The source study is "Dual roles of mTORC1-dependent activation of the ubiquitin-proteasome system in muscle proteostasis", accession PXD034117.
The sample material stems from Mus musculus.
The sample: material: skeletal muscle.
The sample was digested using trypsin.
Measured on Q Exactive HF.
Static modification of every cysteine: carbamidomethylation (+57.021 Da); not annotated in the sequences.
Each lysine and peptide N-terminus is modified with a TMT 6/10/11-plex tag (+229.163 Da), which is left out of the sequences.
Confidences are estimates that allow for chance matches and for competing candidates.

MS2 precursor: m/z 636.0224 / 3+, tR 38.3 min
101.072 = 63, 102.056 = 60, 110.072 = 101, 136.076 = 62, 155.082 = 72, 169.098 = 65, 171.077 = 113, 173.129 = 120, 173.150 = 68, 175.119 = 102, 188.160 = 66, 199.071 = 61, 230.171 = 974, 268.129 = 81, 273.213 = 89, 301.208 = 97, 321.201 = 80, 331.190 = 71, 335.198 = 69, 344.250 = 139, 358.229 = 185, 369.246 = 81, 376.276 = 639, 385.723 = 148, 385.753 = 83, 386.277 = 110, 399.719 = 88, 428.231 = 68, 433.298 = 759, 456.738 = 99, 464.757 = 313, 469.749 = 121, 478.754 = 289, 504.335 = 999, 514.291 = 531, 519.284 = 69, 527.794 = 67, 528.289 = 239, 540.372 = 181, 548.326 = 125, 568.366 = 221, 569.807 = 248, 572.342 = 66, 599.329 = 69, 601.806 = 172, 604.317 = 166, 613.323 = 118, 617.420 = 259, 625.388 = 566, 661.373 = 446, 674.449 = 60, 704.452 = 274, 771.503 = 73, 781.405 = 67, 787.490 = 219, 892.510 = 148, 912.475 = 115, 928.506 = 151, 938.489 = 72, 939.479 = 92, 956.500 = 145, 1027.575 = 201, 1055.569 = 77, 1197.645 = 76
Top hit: RPGEEGTVM[Oxidation]SLAGK (confidence 99%)
Calculated mass: 1905.0395 Da
Mass error: +3.1 ppm
Backbone bonds with an ion: 10 of 13
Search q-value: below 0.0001
Precursor neutral mass: 1905.045 Da
Order not shown by the fragments: R1-E4
Fragment matches: 504.335 [y3] | 230.171 [tag ion] | 433.298 [y2] | 376.276 [y1] | 478.754 [b7++] | 704.452 [y5] | 617.420 [y4] | 528.289 [b8++] | 787.490 [y6-CH4SO] | 1027.575 [a8] | 601.806 [b9++] | 928.506 [a7] | 956.500 [b7] | 469.749 [b7-H2O++] | 939.479 [b7-NH3] | 399.719 [b5++] | 1055.569 [b8] | 938.489 [b7-H2O] | 519.284 [b8-H2O++] | 335.198 [b4++] | 428.231 [b6++] | 781.405 [b5-NH3] | 102.056 [E immonium]